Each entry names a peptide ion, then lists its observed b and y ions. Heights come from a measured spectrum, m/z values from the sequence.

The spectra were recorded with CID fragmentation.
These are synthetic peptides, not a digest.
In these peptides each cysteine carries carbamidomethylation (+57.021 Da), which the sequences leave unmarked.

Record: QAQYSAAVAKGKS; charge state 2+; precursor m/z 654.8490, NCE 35
Masse 200.103 Int. 4 <b2>
Masse 234.145 Int. 2 <y2>
Masse 291.166 Int. 18 <y3>
Masse 295.187 Int. 1 <y6(2+)>
Masse 328.162 Int. 10 <b3>
Masse 366.224 Int. 1 <y8(2+)>
Masse 409.740 Int. 1 <y9(2+)>
Masse 419.261 Int. 17 <y4>
Masse 490.298 Int. 43 <y5>
Masse 491.225 Int. 14 <b4>
Masse 491.272 Int. 14 <y10(2+)>
Masse 538.280 Int. 4 <b11(2+)>
Masse 555.301 Int. 29 <y11(2+)>
Masse 578.257 Int. 8 <b5>
Masse 589.367 Int. 27 <y6>
Masse 590.820 Int. 10 <y12(2+)>
Masse 602.328 Int. 100 <b12(2+)>
Masse 649.294 Int. 2 <b6>
Masse 660.404 Int. 9 <y7>
Masse 720.331 Int. 6 <b7>
Masse 731.441 Int. 25 <y8>
Masse 818.473 Int. 31 <y9>
Masse 819.400 Int. 22 <b8>
Masse 890.437 Int. 11 <b9>
Masse 981.536 Int. 26 <y10>
Masse 1018.532 Int. 5 <b10>
Masse 1075.553 Int. 5 <b11>
Masse 1109.595 Int. 12 <y11>
Masse 1180.632 Int. 1 <y12>

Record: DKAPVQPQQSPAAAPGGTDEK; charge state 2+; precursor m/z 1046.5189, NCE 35
Masse 315.166 Int. 1 <b3>
Masse 391.182 Int. 2 <y3>
Masse 412.219 Int. 1 <b4>
Masse 492.230 Int. 1 <y4>
Masse 507.249 Int. 1 <y11(2+)>
Masse 511.287 Int. 3 <b5>
Masse 540.278 Int. 1 <b10(2+)>
Masse 549.251 Int. 3 <y5>
Masse 606.273 Int. 5 <y6>
Masse 639.346 Int. 14 <b6>
Masse 695.360 Int. 1 <b14(2+)>
Masse 703.326 Int. 100 <y7>
Masse 727.350 Int. 7 <y15(2+)>
Masse 736.399 Int. 1 <b7>
Masse 774.363 Int. 26 <y8>
Masse 791.379 Int. 3 <y16(2+)>
Masse 840.913 Int. 1 <y17(2+)>
Masse 845.400 Int. 10 <y9>
Masse 851.431 Int. 1 <b18(2+)>
Masse 864.457 Int. 4 <b8>
Masse 889.439 Int. 48 <y18(2+)>
Masse 908.945 Int. 4 <b19(2+)>
Masse 916.437 Int. 6 <y10>
Masse 924.958 Int. 28 <y19(2+)>
Masse 973.466 Int. 3 <b20(2+)>
Masse 989.005 Int. 65 <y20(2+)>
Masse 992.516 Int. 11 <b9>
Masse 1013.490 Int. 30 <y11>
Masse 1079.548 Int. 10 <b10>
Masse 1100.522 Int. 20 <y12>
Masse 1176.601 Int. 2 <b11>
Masse 1228.580 Int. 3 <y13>
Masse 1247.638 Int. 7 <b12>
Masse 1318.675 Int. 19 <b13>
Masse 1356.639 Int. 2 <y14>
Masse 1389.712 Int. 71 <b14>
Masse 1453.692 Int. 83 <y15>
Masse 1486.765 Int. 1 <b15>
Masse 1543.786 Int. 2 <b16>
Masse 1581.750 Int. 5 <y16>
Masse 1600.808 Int. 1 <b17>
Masse 1680.819 Int. 1 <y17>
Masse 1701.855 Int. 3 <b18>
Masse 1777.871 Int. 6 <y18>
Masse 1816.882 Int. 12 <b19>
Masse 1848.909 Int. 1 <y19>
Masse 1945.925 Int. 1 <b20>

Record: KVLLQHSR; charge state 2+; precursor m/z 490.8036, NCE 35
Masse 175.119 Int. 20 <y1>
Masse 228.171 Int. 8 <b2>
Masse 262.151 Int. 10 <y2>
Masse 264.138 Int. 3 <y4(2+)>
Masse 291.702 Int. 1 <b5(2+)>
Masse 320.680 Int. 6 <y5(2+)>
Masse 341.255 Int. 9 <b3>
Masse 360.232 Int. 4 <b6(2+)>
Masse 377.222 Int. 30 <y6(2+)>
Masse 399.210 Int. 33 <y3>
Masse 426.756 Int. 52 <y7(2+)>
Masse 454.339 Int. 25 <b4>
Masse 527.268 Int. 44 <y4>
Masse 582.397 Int. 9 <b5>
Masse 640.353 Int. 56 <y5>
Masse 719.456 Int. 9 <b6>
Masse 753.437 Int. 100 <y6>
Masse 806.488 Int. 7 <b7>
Masse 852.505 Int. 53 <y7>

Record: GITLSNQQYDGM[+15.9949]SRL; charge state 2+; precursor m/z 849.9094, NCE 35
Masse 272.160 Int. 6 <b3>
Masse 288.203 Int. 8 <y2>
Masse 375.235 Int. 24 <y3>
Masse 385.245 Int. 7 <b4>
Masse 429.195 Int. 2 <y7(2+)>
Masse 472.277 Int. 9 <b5>
Masse 493.224 Int. 1 <y8(2+)>
Masse 522.270 Int. 13 <y4>
Masse 557.253 Int. 1 <y9(2+)>
Masse 579.292 Int. 77 <y5>
Masse 586.320 Int. 7 <b6>
Masse 614.275 Int. 9 <y10(2+)>
Masse 657.791 Int. 15 <y11(2+)>
Masse 694.319 Int. 100 <y6>
Masse 714.333 Int. 66 <y12(2+)>
Masse 714.378 Int. 66 <b7>
Masse 764.857 Int. 93 <y13(2+)>
Masse 784.362 Int. 78 <b14(2+)>
Masse 821.399 Int. 7 <y14(2+)>
Masse 842.437 Int. 4 <b8>
Masse 857.382 Int. 57 <y7>
Masse 985.441 Int. 72 <y8>
Masse 1005.500 Int. 33 <b9>
Masse 1113.499 Int. 40 <y9>
Masse 1120.527 Int. 36 <b10>
Masse 1177.548 Int. 4 <b11>
Masse 1227.542 Int. 48 <y10>
Masse 1314.574 Int. 76 <y11>
Masse 1324.584 Int. 20 <b12>
Masse 1411.616 Int. 7 <b13>
Masse 1427.658 Int. 8 <y12>
Masse 1528.706 Int. 3 <y13>

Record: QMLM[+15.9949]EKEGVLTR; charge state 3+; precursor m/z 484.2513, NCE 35
Masse 175.119 Int. 4 <y1>
Masse 195.129 Int. 15 <y3(2+)>
Masse 244.663 Int. 3 <y4(2+)>
Masse 260.106 Int. 3 <b2>
Masse 273.174 Int. 3 <y5(2+)>
Masse 276.167 Int. 30 <y2>
Masse 337.695 Int. 5 <y6(2+)>
Masse 373.190 Int. 8 <b3>
Masse 389.185 Int. 92 <b6(2+)>
Masse 389.251 Int. 92 <y3>
Masse 401.743 Int. 48 <y7(2+)>
Masse 453.707 Int. 7 <b7(2+)>
Masse 466.264 Int. 66 <y8(2+)>
Masse 482.217 Int. 1 <b8(2+)>
Masse 488.319 Int. 6 <y4>
Masse 520.226 Int. 3 <b4>
Masse 531.752 Int. 54 <b9(2+)>
Masse 539.782 Int. 1 <y9(2+)>
Masse 545.341 Int. 62 <y5>
Masse 588.294 Int. 100 <b10(2+)>
Masse 596.324 Int. 2 <y10(2+)>
Masse 638.817 Int. 1 <b11(2+)>
Masse 649.268 Int. 6 <b5>
Masse 661.844 Int. 4 <y11(2+)>
Masse 674.383 Int. 30 <y6>
Masse 777.363 Int. 3 <b6>
Masse 802.478 Int. 2 <y7>
Masse 906.406 Int. 1 <b7>
Masse 931.521 Int. 1 <y8>
Masse 963.427 Int. 1 <b8>
Masse 1062.496 Int. 1 <b9>
Masse 1078.556 Int. 1 <y9>

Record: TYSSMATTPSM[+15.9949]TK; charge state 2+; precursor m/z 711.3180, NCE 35
Masse 248.160 Int. 2 <y2>
Masse 265.118 Int. 7 <b2>
Masse 352.150 Int. 3 <b3>
Masse 391.192 Int. 1 <y7(2+)>
Masse 395.196 Int. 1 <y3>
Masse 439.182 Int. 1 <b4>
Masse 482.228 Int. 2 <y4>
Masse 492.230 Int. 1 <y9(2+)>
Masse 570.223 Int. 19 <b5>
Masse 579.263 Int. 100 <y11(2+)>
Masse 579.281 Int. 100 <y5>
Masse 641.260 Int. 11 <b6>
Masse 660.794 Int. 1 <y12(2+)>
Masse 680.328 Int. 50 <y6>
Masse 742.308 Int. 7 <b7>
Masse 781.376 Int. 54 <y7>
Masse 843.355 Int. 17 <b8>
Masse 852.413 Int. 57 <y8>
Masse 983.454 Int. 11 <y9>
Masse 1027.440 Int. 1 <b10>
Masse 1070.486 Int. 12 <y10>
Masse 1157.518 Int. 32 <y11>
Masse 1174.475 Int. 3 <b11>
Masse 1275.523 Int. 2 <b12>
Masse 1320.581 Int. 1 <y12>

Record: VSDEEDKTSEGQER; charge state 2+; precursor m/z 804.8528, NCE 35
Masse 302.135 Int. 2 <b3>
Masse 304.162 Int. 4 <y2>
Masse 402.175 Int. 1 <b7(2+)>
Masse 431.177 Int. 8 <b4>
Masse 432.220 Int. 4 <y3>
Masse 467.733 Int. 9 <y8(2+)>
Masse 489.242 Int. 79 <y4>
Masse 496.214 Int. 1 <b9(2+)>
Masse 525.247 Int. 8 <y9(2+)>
Masse 560.220 Int. 9 <b5>
Masse 589.246 Int. 1 <b11(2+)>
Masse 589.768 Int. 8 <y10(2+)>
Masse 618.284 Int. 20 <y5>
Masse 653.276 Int. 1 <b12(2+)>
Masse 654.289 Int. 56 <y11(2+)>
Masse 675.247 Int. 30 <b6>
Masse 705.316 Int. 100 <y6>
Masse 711.803 Int. 50 <y12(2+)>
Masse 755.319 Int. 62 <y13(2+)>
Masse 803.342 Int. 1 <b7>
Masse 806.364 Int. 1 <y7>
Masse 904.389 Int. 28 <b8>
Masse 934.459 Int. 90 <y8>
Masse 991.421 Int. 7 <b9>
Masse 1049.486 Int. 67 <y9>
Masse 1120.464 Int. 21 <b10>
Masse 1177.485 Int. 2 <b11>
Masse 1178.528 Int. 27 <y10>
Masse 1305.544 Int. 4 <b12>
Masse 1307.571 Int. 3 <y11>
Masse 1422.598 Int. 4 <y12>
Masse 1434.587 Int. 9 <b13>
Masse 1509.630 Int. 1 <y13>

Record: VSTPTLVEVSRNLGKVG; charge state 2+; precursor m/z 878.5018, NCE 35
Masse 288.155 Int. 1 <b3>
Masse 303.203 Int. 2 <y3>
Masse 360.224 Int. 3 <y4>
Masse 385.208 Int. 1 <b4>
Masse 465.280 Int. 3 <y9(2+)>
Masse 473.308 Int. 2 <y5>
Masse 486.256 Int. 1 <b5>
Masse 579.336 Int. 1 <y11(2+)>
Masse 585.330 Int. 1 <b11(2+)>
Masse 587.351 Int. 5 <y6>
Masse 599.340 Int. 4 <b6>
Masse 642.351 Int. 2 <b12(2+)>
Masse 686.401 Int. 8 <y13(2+)>
Masse 698.408 Int. 5 <b7>
Masse 698.893 Int. 5 <b13(2+)>
Masse 727.404 Int. 6 <b14(2+)>
Masse 734.928 Int. 30 <y14(2+)>
Masse 743.452 Int. 10 <y7>
Masse 785.452 Int. 28 <y15(2+)>
Masse 791.452 Int. 28 <b15(2+)>
Masse 827.451 Int. 19 <b8>
Masse 828.968 Int. 3 <y16(2+)>
Masse 830.484 Int. 16 <y8>
Masse 840.986 Int. 100 <b16(2+)>
Masse 926.519 Int. 3 <b9>
Masse 929.553 Int. 10 <y9>
Masse 1013.551 Int. 2 <b10>
Masse 1058.595 Int. 22 <y10>
Masse 1157.664 Int. 15 <y11>
Masse 1169.652 Int. 5 <b11>
Masse 1270.748 Int. 2 <y12>
Masse 1283.695 Int. 5 <b12>
Masse 1371.795 Int. 2 <y13>
Masse 1396.779 Int. 16 <b13>
Masse 1453.801 Int. 9 <b14>
Masse 1468.848 Int. 8 <y14>
Masse 1581.896 Int. 1 <b15>

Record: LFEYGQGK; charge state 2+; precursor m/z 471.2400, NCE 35
Masse 147.113 Int. 1 <y1>
Masse 195.111 Int. 1 <y4(2+)>
Masse 204.134 Int. 1 <y2>
Masse 261.160 Int. 32 <b2>
Masse 276.642 Int. 1 <y5(2+)>
Masse 332.193 Int. 1 <y3>
Masse 341.164 Int. 1 <y6(2+)>
Masse 389.214 Int. 9 <y4>
Masse 390.202 Int. 11 <b3>
Masse 414.698 Int. 4 <y7(2+)>
Masse 552.278 Int. 28 <y5>
Masse 553.266 Int. 8 <b4>
Masse 610.287 Int. 1 <b5>
Masse 681.320 Int. 100 <y6>
Masse 738.346 Int. 2 <b6>
Masse 795.367 Int. 1 <b7>
Masse 828.389 Int. 10 <y7>

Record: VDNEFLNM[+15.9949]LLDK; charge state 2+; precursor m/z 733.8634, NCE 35
Masse 215.103 Int. 1 <b2>
Masse 262.140 Int. 24 <y2>
Masse 329.146 Int. 6 <b3>
Masse 375.197 Int. 22 <y6(2+)>
Masse 375.224 Int. 22 <y3>
Masse 431.739 Int. 1 <y7(2+)>
Masse 458.188 Int. 17 <b4>
Masse 488.308 Int. 27 <y4>
Masse 505.273 Int. 2 <y8(2+)>
Masse 605.257 Int. 20 <b5>
Masse 626.816 Int. 31 <y10(2+)>
Masse 635.343 Int. 20 <y5>
Masse 684.329 Int. 10 <y11(2+)>
Masse 718.341 Int. 23 <b6>
Masse 749.386 Int. 100 <y6>
Masse 832.384 Int. 5 <b7>
Masse 862.470 Int. 90 <y7>
Masse 979.419 Int. 8 <b8>
Masse 1009.539 Int. 93 <y8>
Masse 1092.503 Int. 11 <b9>
Masse 1138.581 Int. 14 <y9>
Masse 1205.587 Int. 21 <b10>
Masse 1252.624 Int. 8 <y10>
Masse 1320.614 Int. 13 <b11>
Masse 1367.651 Int. 2 <y11>

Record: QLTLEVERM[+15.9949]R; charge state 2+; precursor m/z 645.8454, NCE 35
Masse 242.150 Int. 11 <b2>
Masse 322.154 Int. 22 <y2>
Masse 343.198 Int. 12 <b3>
Masse 353.687 Int. 7 <y5(2+)>
Masse 418.208 Int. 14 <y6(2+)>
Masse 456.282 Int. 6 <b4>
Masse 474.750 Int. 15 <y7(2+)>
Masse 478.255 Int. 100 <y3>
Masse 525.274 Int. 18 <y8(2+)>
Masse 581.816 Int. 14 <y9(2+)>
Masse 585.324 Int. 22 <b5>
Masse 607.298 Int. 47 <y4>
Masse 684.393 Int. 13 <b6>
Masse 706.366 Int. 23 <y5>
Masse 813.435 Int. 36 <b7>
Masse 835.409 Int. 6 <y6>
Masse 969.536 Int. 17 <b8>
Masse 1049.541 Int. 7 <y8>
Masse 1116.572 Int. 30 <b9>
Masse 1162.625 Int. 5 <y9>

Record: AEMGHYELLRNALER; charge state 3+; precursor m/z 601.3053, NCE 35
Masse 175.119 Int. 3 <y1>
Masse 201.087 Int. 5 <b2>
Masse 209.126 Int. 1 <y3(2+)>
Masse 304.162 Int. 1 <y2>
Masse 332.127 Int. 1 <b3>
Masse 345.139 Int. 1 <b6(2+)>
Masse 379.717 Int. 1 <y6(2+)>
Masse 389.149 Int. 1 <b4>
Masse 417.246 Int. 2 <y3>
Masse 436.259 Int. 2 <y7(2+)>
Masse 466.203 Int. 2 <b8(2+)>
Masse 488.283 Int. 3 <y4>
Masse 492.801 Int. 13 <y8(2+)>
Masse 526.208 Int. 7 <b5>
Masse 557.322 Int. 9 <y9(2+)>
Masse 638.854 Int. 25 <y10(2+)>
Masse 657.817 Int. 3 <b11(2+)>
Masse 689.271 Int. 3 <b6>
Masse 693.335 Int. 3 <b12(2+)>
Masse 707.383 Int. 24 <y11(2+)>
Masse 735.894 Int. 72 <y12(2+)>
Masse 749.877 Int. 9 <b13(2+)>
Masse 758.427 Int. 1 <y6>
Masse 801.414 Int. 100 <y13(2+)>
Masse 814.398 Int. 13 <b14(2+)>
Masse 818.314 Int. 3 <b7>
Masse 865.936 Int. 4 <y14(2+)>
Masse 871.511 Int. 1 <y7>
Masse 931.398 Int. 1 <b8>
Masse 984.595 Int. 1 <y8>
Masse 1044.482 Int. 1 <b9>
Masse 1113.637 Int. 1 <y9>
Masse 1200.583 Int. 1 <b10>
Masse 1276.701 Int. 1 <y10>
Masse 1385.663 Int. 1 <b12>
Masse 1498.747 Int. 1 <b13>

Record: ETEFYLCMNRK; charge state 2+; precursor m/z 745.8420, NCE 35
Masse 231.098 Int. 4 <b2>
Masse 303.214 Int. 4 <y2>
Masse 360.140 Int. 11 <b3>
Masse 411.210 Int. 3 <y6(2+)>
Masse 417.257 Int. 12 <y3>
Masse 492.741 Int. 14 <y7(2+)>
Masse 507.209 Int. 5 <b4>
Masse 548.297 Int. 29 <y4>
Masse 566.276 Int. 58 <y8(2+)>
Masse 630.797 Int. 49 <y9(2+)>
Masse 670.272 Int. 8 <b5>
Masse 672.789 Int. 8 <b10(2+)>
Masse 681.321 Int. 60 <y10(2+)>
Masse 708.328 Int. 100 <y5>
Masse 783.356 Int. 5 <b6>
Masse 821.412 Int. 88 <y6>
Masse 943.387 Int. 3 <b7>
Masse 984.475 Int. 70 <y7>
Masse 1074.427 Int. 2 <b8>
Masse 1131.544 Int. 29 <y8>
Masse 1188.470 Int. 1 <b9>
Masse 1260.586 Int. 8 <y9>
Masse 1344.571 Int. 17 <b10>
Masse 1361.634 Int. 1 <y10>

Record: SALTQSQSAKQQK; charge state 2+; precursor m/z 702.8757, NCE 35
Masse 272.160 Int. 9 <b3>
Masse 275.171 Int. 8 <y2>
Masse 345.201 Int. 3 <y6(2+)>
Masse 373.208 Int. 13 <b4>
Masse 403.230 Int. 11 <y3>
Masse 409.230 Int. 3 <y7(2+)>
Masse 452.746 Int. 2 <y8(2+)>
Masse 501.267 Int. 15 <b5>
Masse 531.325 Int. 40 <y4>
Masse 565.794 Int. 20 <b11(2+)>
Masse 567.299 Int. 69 <y10(2+)>
Masse 602.362 Int. 27 <y5>
Masse 623.841 Int. 72 <y11(2+)>
Masse 629.823 Int. 35 <b12(2+)>
Masse 659.360 Int. 26 <y12(2+)>
Masse 689.394 Int. 49 <y6>
Masse 716.357 Int. 3 <b7>
Masse 803.389 Int. 5 <b8>
Masse 817.453 Int. 13 <y7>
Masse 874.427 Int. 12 <b9>
Masse 904.485 Int. 100 <y8>
Masse 1002.521 Int. 15 <b10>
Masse 1032.543 Int. 41 <y9>
Masse 1130.580 Int. 33 <b11>
Masse 1133.591 Int. 42 <y10>
Masse 1246.675 Int. 5 <y11>
Masse 1258.639 Int. 57 <b12>